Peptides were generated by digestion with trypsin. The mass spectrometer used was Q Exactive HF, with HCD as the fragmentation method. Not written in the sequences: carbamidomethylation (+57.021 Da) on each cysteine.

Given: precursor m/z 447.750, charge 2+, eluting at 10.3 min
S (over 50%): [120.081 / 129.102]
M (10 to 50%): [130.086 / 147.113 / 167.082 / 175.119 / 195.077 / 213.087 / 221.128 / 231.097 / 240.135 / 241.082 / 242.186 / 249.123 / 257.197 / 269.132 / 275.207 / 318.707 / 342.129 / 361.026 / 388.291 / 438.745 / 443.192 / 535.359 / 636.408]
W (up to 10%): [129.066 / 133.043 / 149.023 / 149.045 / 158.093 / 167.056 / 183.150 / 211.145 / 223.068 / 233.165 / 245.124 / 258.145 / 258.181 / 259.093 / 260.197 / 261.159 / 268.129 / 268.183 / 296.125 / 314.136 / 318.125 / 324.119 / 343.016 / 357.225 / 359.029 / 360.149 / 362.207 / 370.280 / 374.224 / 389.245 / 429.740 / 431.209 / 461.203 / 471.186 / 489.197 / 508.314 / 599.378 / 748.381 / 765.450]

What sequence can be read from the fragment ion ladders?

The precursor's neutral mass is 893.485 Da, given m/z 447.750 and charge 2+.

Starting from water plus a proton (19.018), the y series reads from the C-terminus:
y1 147.113: +128.095 = K
y2 275.207: +128.094 = K
y3 388.291: +113.084 = L/I
y4 535.359: +147.068 = F
y5 636.408: +101.049 = T
y6 765.450: +129.042 = E
From the end of the y ladder to the whole peptide (MH+): 129.04 = E

Reading from the N-terminal end, the b series starts at a proton (1.007):
b2 259.093: +258.086 = maybe E + E
b(n) 748.381: +489.288 = a gap that this step does not resolve
Interval from the last b ion to the full peptide (MH+ less H2O): 128.10 = K

Answer: the peptide is EETFLKK, with calculated mass 893.486 Da. Caveat: nothing in these steps tells L from I.

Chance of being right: 0.99
Assigned peaks:
120.081 → immonium F
129.102 → y1-H2O+
130.086 → y1-NH3+
147.113 → y1+
221.128 → int TF-CO
231.097 → a2+
233.165 → int FL-CO
241.082 → b2-H2O+
242.186 → int LK
249.123 → int TF
257.197 → y2-H2O+
258.181 → y2-NH3+
259.093 → b2+
261.159 → int FL
268.183 → y4++
275.207 → y2+
318.707 → y5++
342.129 → b3-H2O+
362.207 → int TFL
370.280 → y3-H2O+
374.224 → y6-H2O++
388.291 → y3+
438.745 → precursor-H2O++
489.197 → b4-H2O+
535.359 → y4+
636.408 → y5+
748.381 → b6+
765.450 → y6+